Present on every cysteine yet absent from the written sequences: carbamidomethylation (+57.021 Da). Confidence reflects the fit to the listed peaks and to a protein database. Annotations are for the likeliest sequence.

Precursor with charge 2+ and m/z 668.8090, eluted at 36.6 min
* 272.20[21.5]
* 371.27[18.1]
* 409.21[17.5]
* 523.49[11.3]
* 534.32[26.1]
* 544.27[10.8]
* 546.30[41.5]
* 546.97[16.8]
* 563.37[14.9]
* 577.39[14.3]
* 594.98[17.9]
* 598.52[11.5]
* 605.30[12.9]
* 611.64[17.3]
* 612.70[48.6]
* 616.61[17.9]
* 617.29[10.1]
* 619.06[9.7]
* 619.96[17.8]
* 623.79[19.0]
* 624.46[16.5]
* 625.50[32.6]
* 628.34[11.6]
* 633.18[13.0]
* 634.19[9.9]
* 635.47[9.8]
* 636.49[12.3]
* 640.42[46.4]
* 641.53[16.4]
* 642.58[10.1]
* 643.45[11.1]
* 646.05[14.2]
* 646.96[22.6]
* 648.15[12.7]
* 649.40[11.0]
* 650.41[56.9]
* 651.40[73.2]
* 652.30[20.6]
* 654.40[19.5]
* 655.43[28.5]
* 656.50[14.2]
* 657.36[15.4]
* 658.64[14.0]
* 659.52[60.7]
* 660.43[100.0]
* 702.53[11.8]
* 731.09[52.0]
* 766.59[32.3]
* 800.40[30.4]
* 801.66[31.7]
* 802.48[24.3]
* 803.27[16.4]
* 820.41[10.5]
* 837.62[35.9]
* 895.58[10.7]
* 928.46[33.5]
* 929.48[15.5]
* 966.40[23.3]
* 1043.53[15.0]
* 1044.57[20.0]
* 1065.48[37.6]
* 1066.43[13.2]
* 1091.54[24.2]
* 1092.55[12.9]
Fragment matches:
m/z 659.52: p-H2O 2+
m/z 546.30: y8 2+
m/z 1065.48: b8
m/z 928.46: y7
m/z 800.40: y6
m/z 534.32: y4
m/z 1091.54: y8
m/z 966.40: b7
m/z 272.20: y2
m/z 371.27: y3
m/z 409.21: b3
m/z 929.48: y7 13C
m/z 1066.43: b8 13C
m/z 1092.55: y8 13C
Candidate peptides: {"NMYQEHYVPR": 0.99}
Mods: none; Bond coverage: 6 of 9; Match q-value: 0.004; Protein's organism: Chlamydomonas reinhardtii; Measured neutral mass: 1335.603 Da; Termini: one end was not made by the enzyme; Order not fixed by the main ion series: N1-M2, E5-H6, P9-R10

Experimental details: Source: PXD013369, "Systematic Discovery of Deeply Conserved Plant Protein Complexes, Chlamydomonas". Taxonomy: Chlamydomonas reinhardtii. Co-fractionation mass spectrometry (CF-MS) of Chlamydomonas reinhardtii native protein extracts, used to find conserved plant protein complexes. Whole-organism extract of strain UTEX 90 was separated by size exclusion and by ion exchange chromatography. An attempted nuclear extract of the cell-wall-less strain UTEX 2337 was separated by size exclusion. Each fraction was analysed by LC-MS/MS. Sample details: run type: fraction series; material: whole cells; fraction: 50. Cleaved with trypsin. Fragmentation was carried out by CID. Low-resolution MS/MS; allow 0.5 m/z on fragment masses.